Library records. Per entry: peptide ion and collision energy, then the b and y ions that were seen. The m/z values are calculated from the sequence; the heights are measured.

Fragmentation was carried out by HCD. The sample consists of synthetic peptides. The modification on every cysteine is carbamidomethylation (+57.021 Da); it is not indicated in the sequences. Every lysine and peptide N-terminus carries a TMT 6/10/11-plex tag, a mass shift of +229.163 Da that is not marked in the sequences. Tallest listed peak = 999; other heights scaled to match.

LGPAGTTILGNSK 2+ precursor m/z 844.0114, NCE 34
343.254 (999) [b1]
376.276 (414) [y1]
400.276 (614) [b2]
463.308 (300) [y2]
568.366 (257) [b4]
577.351 (171) [y3]
625.387 (157) [b5]
634.372 (728) [y4]
644.377 (86) [y11 2+]
672.888 (57) [y12 2+]
726.435 (143) [b6]
747.456 (642) [y5]
827.482 (271) [b7]
860.540 (271) [y6]
940.567 (328) [b8]
961.588 (271) [y7]
1053.651 (285) [b9]
1062.636 (128) [y8]
1110.672 (114) [b10]
1119.657 (314) [y9]
1190.694 (100) [y10]
1224.715 (171) [b11]
1287.747 (314) [y11]
1311.747 (86) [b12]
1344.768 (685) [y12]

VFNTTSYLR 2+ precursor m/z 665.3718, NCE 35
175.119 (999) [y1]
288.203 (70) [y2]
329.239 (619) [b1]
451.266 (60) [y3]
476.307 (160) [b2]
538.298 (60) [y4]
590.350 (160) [b3]
639.346 (70) [y5]
691.398 (130) [b4]
740.394 (70) [y6]
792.445 (100) [b5]
854.437 (110) [y7]
879.477 (250) [b6]
1001.505 (350) [y8]
1042.541 (130) [b7]
1155.625 (80) [b8]

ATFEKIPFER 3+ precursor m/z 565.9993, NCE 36
175.119 (619) [y1]
226.119 (20) [y3 2+]
301.207 (150) [b1]
304.162 (30) [y2]
402.255 (110) [b2]
451.230 (20) [y3]
509.816 (170) [y6 2+]
518.316 (829) [b5 2+]
548.283 (390) [y4]
549.323 (90) [b3]
574.858 (999) [b6 2+]
623.384 (50) [b7 2+]
647.871 (120) [y8 2+]
661.367 (100) [y5]
678.366 (160) [b4]
696.918 (230) [b8 2+]
698.395 (290) [y9 2+]
761.440 (599) [b9 2+]
1018.625 (30) [y6]
1035.624 (20) [b5]
1147.667 (20) [y7]
1148.708 (30) [b6]
1294.736 (20) [y8]

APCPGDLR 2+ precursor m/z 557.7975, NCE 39
175.119 (200) [y1]
288.203 (999) [y2]
301.207 (280) [b1]
398.260 (20) [b2]
558.291 (430) [b3]
712.365 (20) [b5]
717.335 (20) [y6]
814.388 (160) [y7]
827.392 (300) [b6]
940.476 (20) [b7]

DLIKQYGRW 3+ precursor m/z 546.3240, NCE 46
205.097 (100) [y1]
345.197 (999) [b1]
361.198 (50) [y2]
418.220 (80) [y3]
458.281 (909) [b2]
464.815 (529) [b4 2+]
528.845 (310) [b5 2+]
571.365 (559) [b3]
581.283 (100) [y4]
610.376 (60) [b6 2+]
638.887 (130) [b7 2+]
646.887 (220) [y8 2+]
709.342 (120) [y5]
1066.599 (100) [y6]

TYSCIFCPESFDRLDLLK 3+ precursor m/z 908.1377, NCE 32
331.218 (330) [b1]
376.276 (490) [y1]
489.360 (150) [y2]
493.832 (999) [y6 2+]
581.313 (130) [b3]
602.444 (649) [y3]
624.879 (40) [y8 2+]
668.395 (539) [y9 2+]
717.471 (140) [y4]
741.344 (200) [b4]
781.443 (210) [y11 2+]
830.555 (150) [y5]
854.428 (290) [b5]
861.458 (100) [y12 2+]
934.993 (200) [y13 2+]
946.929 (140) [b13 2+]
991.535 (100) [y14 2+]
1001.496 (270) [b6]
1060.985 (599) [b15 2+]
1071.550 (130) [y15 2+]
1115.066 (250) [y16 2+]
1117.527 (80) [b16 2+]
1161.527 (230) [b7]
1174.069 (120) [b17 2+]
1196.598 (280) [y17 2+]
1387.622 (150) [b9]
1561.879 (50) [y11]
1736.750 (120) [b12]

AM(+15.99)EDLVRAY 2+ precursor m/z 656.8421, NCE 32
182.081 (130) [y1]
253.118 (90) [y2]
301.207 (130) [b1]
409.219 (60) [y3]
448.243 (40) [b2]
508.288 (70) [y4]
530.787 (210) [b7 2+]
566.305 (180) [b8 2+]
577.285 (50) [b3]
621.372 (999) [y5]
692.312 (390) [b4]
736.399 (160) [y6]
805.396 (260) [b5]
865.441 (120) [y7]
904.465 (110) [b6]
1012.477 (40) [y8]

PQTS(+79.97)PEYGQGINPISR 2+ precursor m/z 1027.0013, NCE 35
175.119 (410) [y1]
262.151 (110) [y2]
327.223 (30) [b1]
455.282 (629) [b2]
472.288 (380) [y4]
556.329 (220) [b3]
586.331 (140) [y5]
756.436 (170) [y7]
884.495 (50) [y8]
941.516 (260) [y9]
949.423 (60) [b6]
1104.580 (270) [y10]
1330.675 (999) [y12]

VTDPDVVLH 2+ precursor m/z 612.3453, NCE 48
156.077 (959) [y1]
269.161 (70) [y2]
329.239 (270) [b1]
430.286 (120) [b2]
545.313 (999) [b3]
642.366 (30) [b4]
757.393 (769) [b5]
856.461 (40) [b6]

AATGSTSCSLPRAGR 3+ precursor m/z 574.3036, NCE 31
175.119 (999) [y1]
232.140 (74) [y2]
278.669 (222) [y5 2+]
301.207 (389) [b1]
303.178 (351) [y3]
372.244 (259) [b2]
378.727 (204) [y7 2+]
458.743 (166) [y8 2+]
473.292 (222) [b3]
530.314 (314) [b4]
552.783 (166) [y10 2+]
556.331 (370) [y5]
596.299 (111) [y11 2+]
617.346 (481) [b5]
624.809 (296) [y12 2+]
675.333 (389) [y13 2+]
709.867 (426) [b12 2+]
710.852 (888) [y14 2+]
718.393 (389) [b6]
773.896 (759) [b14 2+]
805.425 (296) [b7]
965.456 (148) [b8]
1052.488 (259) [b9]
1165.572 (148) [b10]

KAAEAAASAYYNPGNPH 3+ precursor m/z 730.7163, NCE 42
156.077 (929) [y1]
253.130 (639) [y2]
329.736 (40) [b2 2+]
365.255 (40) [b3 2+]
367.172 (20) [y3]
424.194 (20) [y4]
429.776 (350) [b4 2+]
465.295 (360) [b5 2+]
500.813 (579) [b6 2+]
521.247 (90) [y5]
536.332 (609) [b7 2+]
579.848 (999) [b8 2+]
615.366 (579) [b9 2+]
658.465 (60) [b2]
696.898 (160) [b10 2+]
729.502 (40) [b3]
778.430 (10) [b11 2+]
835.451 (20) [b12 2+]
858.545 (90) [b4]
929.582 (90) [b5]
1000.619 (90) [b6]
1071.656 (70) [b7]
1158.688 (70) [b8]
1229.725 (60) [b9]
1392.789 (30) [b10]

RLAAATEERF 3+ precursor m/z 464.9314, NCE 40
166.086 (250) [y1]
193.639 (480) [b1 2+]
226.119 (120) [y3 2+]
250.181 (80) [b2 2+]
285.700 (180) [b3 2+]
321.218 (170) [b4 2+]
322.187 (390) [y2]
356.737 (340) [b5 2+]
386.271 (190) [b1]
407.261 (529) [b6 2+]
451.230 (719) [y3]
471.782 (999) [b7 2+]
536.303 (450) [b8 2+]
570.393 (80) [b3]
580.273 (340) [y4]
641.430 (100) [b4]
681.320 (480) [y5]
712.467 (110) [b5]
752.357 (390) [y6]
813.514 (60) [b6]
823.394 (170) [y7]
894.432 (120) [y8]

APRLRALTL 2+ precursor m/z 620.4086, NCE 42
132.102 (111) [y1]
233.150 (416) [y2]
301.207 (999) [b1]
412.277 (361) [b5 2+]
417.271 (55) [y4]
447.795 (166) [b6 2+]
470.309 (222) [y8 2+]
504.337 (222) [b7 2+]
554.361 (111) [b3]
554.861 (361) [b8 2+]
573.372 (166) [y5]
667.445 (139) [b4]
686.456 (166) [y6]
894.583 (55) [b6]
939.610 (166) [y8]